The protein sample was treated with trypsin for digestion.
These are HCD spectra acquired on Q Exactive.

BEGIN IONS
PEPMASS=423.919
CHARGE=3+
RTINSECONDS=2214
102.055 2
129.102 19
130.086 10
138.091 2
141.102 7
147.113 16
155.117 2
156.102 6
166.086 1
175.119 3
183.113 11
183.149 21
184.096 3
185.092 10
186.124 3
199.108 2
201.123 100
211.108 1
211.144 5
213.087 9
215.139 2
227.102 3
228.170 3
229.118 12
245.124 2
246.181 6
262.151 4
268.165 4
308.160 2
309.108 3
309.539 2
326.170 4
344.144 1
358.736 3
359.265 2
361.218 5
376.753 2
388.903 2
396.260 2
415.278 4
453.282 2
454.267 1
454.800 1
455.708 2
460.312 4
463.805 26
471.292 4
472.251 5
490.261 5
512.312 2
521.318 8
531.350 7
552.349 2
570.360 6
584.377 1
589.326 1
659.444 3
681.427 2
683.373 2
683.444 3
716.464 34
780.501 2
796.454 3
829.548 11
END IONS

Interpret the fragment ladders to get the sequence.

With a charge of 3+, the precursor at m/z 423.919 amounts to 1268.735 Da as a neutral molecule.

We read the y series from the C-terminus, starting from water plus a proton (19.018):
y1 147.113: +128.095 = K
y2 246.181: +99.068 = V
y3 359.265: +113.084 = L/I
y4 460.312: +101.047 = T
y5 531.350: +71.038 = A
y6 659.444: +128.094 = K
y7 716.464: +57.020 = G
y8 829.548: +113.084 = L/I
How far from the last y ion to MH+? 440.19 = unidentified residues

b ladder as read from the N-terminus, with a proton (1.007) as the base:
b2 229.118: +228.111 = tentatively D + L/I, or E + V, or M + P, order unknown
b3 344.144: +115.026 = D

From b 344.144, y 829.548 and the neutral mass: 97.06 = P

What the steps support is [228.111]DPLGKATLVK; they leave the rest open. L stands for leucine or isoleucine, which have the same mass.

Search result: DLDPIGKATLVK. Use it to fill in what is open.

228.111: DL, 228.111 by calculation
Its calculated mass is 1268.734 Da, and the precursor gives 1268.735.

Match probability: 99%
Explained peaks:
129.10	y1-H2O
130.09	y1-NH3
147.11	y1
183.15	internal-PI-CO
185.09	internal-DP-CO
186.12	internal-GK
201.12	a2
211.11	b2-H2O
211.14	internal-PI
213.09	internal-DP
215.14	internal-TL
228.17	y2-H2O
229.12	b2
246.18	y2
268.17	internal-PIG
309.54	y9+++
326.17	internal-LDP
344.14	b3
358.74	y7++
359.27	y3
396.26	internal-PIGK
415.28	y8++
454.80	y9-H2O++
460.31	y4
463.81	y9++
512.31	y10-H2O++
521.32	y10++
531.35	y5
659.44	y6
716.46	y7
829.55	y8